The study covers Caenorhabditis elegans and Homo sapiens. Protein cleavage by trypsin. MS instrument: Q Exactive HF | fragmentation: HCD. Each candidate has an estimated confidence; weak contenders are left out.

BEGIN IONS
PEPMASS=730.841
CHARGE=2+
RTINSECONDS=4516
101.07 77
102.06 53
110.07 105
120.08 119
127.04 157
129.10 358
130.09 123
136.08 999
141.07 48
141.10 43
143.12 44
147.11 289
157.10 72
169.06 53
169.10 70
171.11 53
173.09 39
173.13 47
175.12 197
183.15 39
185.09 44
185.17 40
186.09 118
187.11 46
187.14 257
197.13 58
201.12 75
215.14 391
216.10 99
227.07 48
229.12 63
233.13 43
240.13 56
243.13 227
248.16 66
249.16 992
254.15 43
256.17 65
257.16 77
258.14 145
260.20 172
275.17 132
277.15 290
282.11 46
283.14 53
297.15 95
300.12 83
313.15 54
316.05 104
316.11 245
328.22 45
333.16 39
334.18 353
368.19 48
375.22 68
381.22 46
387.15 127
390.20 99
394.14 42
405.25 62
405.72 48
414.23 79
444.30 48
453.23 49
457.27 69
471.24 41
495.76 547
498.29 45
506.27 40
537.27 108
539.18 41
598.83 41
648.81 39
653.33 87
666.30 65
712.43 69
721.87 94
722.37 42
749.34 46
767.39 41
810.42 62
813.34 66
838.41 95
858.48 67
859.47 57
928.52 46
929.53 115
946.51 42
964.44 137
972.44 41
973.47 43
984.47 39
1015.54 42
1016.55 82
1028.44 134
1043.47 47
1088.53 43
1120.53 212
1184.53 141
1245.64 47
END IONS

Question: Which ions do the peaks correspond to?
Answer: 147.11 y1 +K, 275.17 y2 +Q, 390.20 y3 +D, 537.27 y4 +F, 666.30 y5 +E, 813.34 y6 +M[Oxidation], 1028.44 y8 +SQ, 1184.53 y10 +GV, 277.15 b2 +YI, 334.18 b3 +G, 129.10 y1-H2O, 130.09 y1-NH3, 257.16 y2-H2O, 258.14 y2-NH3, 749.34 y6-CH4SO, 964.44 y8-CH4SO, 1120.53 y10-CH4SO, 249.16 a2, 539.18 internal-M[Oxidation]EFD, 101.07 imm Q, 102.06 imm E, 120.08 imm F, 136.08 imm Y

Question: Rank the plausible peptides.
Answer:
  YIGVSQM[Oxidation]EFDQK (prob. 0.99)